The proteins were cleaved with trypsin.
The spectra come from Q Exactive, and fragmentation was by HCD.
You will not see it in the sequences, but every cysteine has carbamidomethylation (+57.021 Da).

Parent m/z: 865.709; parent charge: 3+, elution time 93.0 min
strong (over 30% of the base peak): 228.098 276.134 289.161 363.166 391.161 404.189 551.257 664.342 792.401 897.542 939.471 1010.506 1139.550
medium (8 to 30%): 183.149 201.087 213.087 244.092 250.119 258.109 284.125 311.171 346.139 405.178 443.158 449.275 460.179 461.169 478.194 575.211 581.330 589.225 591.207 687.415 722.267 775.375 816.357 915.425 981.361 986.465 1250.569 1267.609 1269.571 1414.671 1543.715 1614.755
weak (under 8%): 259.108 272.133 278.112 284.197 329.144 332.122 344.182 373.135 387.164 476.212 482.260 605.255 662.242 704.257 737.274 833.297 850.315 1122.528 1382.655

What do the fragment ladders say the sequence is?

With a charge of 3+, the precursor at m/z 865.709 amounts to 2594.105 Da as a neutral molecule.

y series, read from the C-terminus, beginning at water plus a proton (19.018):
y2 289.161: +270.143 = a gap that may be N + R (this step gives no order)
y3 404.189: +115.028 = D
y4 551.257: +147.068 = F
y5 664.342: +113.085 = L/I
y6 792.401: +128.059 = Q
y7 939.471: +147.070 = F
y8 1010.506: +71.035 = A
y9 1139.550: +129.044 = E
y10 1267.609: +128.059 = Q
y11 1414.671: +147.062 = F
y12 1543.715: +129.044 = E
y13 1614.755: +71.040 = A
Mass difference, last y ion to MH+: 980.36 = a gap of unknown composition

The b series goes from the N-terminus, and its starting value is a proton (1.007):
b 228.098: +227.091 = a gap of unknown composition
b 391.161: +163.063 = Y
b 478.194: +87.033 = S
b 722.267: +244.073 = a gap that may be D + E, or M(+15.99) + P (this step gives no order)
b 850.315: +128.048 = Q
b 981.361: +131.046 = M

So far the sequence reads [gap 227.091]YS[gap 244.073]QMAEFQEAFQLFD[gap 270.143], with masses in place of the unread parts. L stands for leucine or isoleucine, which have the same mass.

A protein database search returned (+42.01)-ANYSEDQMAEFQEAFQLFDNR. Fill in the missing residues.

- (+42.01)-AN: calculated 227.091, observed 227.091
- ED: calculated 244.070, observed 244.073
- NR: calculated 270.144, observed 270.143
Peptide mass: 2594.102 Da (calculated).

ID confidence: very high, 99%
Peak labels:
201.087,int AE
228.098,b2
244.092,int DQ
250.119,int NY-CO
258.109,int QE
272.133,y2-NH3
276.134,y4 2+
278.112,int NY
289.161,y2
329.144,int QEA
363.166,a3
373.135,int EDQ
387.164,y3-NH3
391.161,b3
404.189,y3
405.178,int EFQ
460.179,b4-H2O
461.169,b4-NH3
476.212,int AEFQ
478.194,b4
551.257,y4
589.225,b5-H2O
664.342,y5
704.257,b6-H2O
722.267,b6
775.375,y6-NH3
792.401,y6
833.297,b7-NH3
850.315,b7
939.471,y7
981.361,b8
1010.506,y8
1122.528,y9-NH3
1139.550,y9
1250.569,y10-NH3
1267.609,y10
1414.671,y11
1543.715,y12
1614.755,y13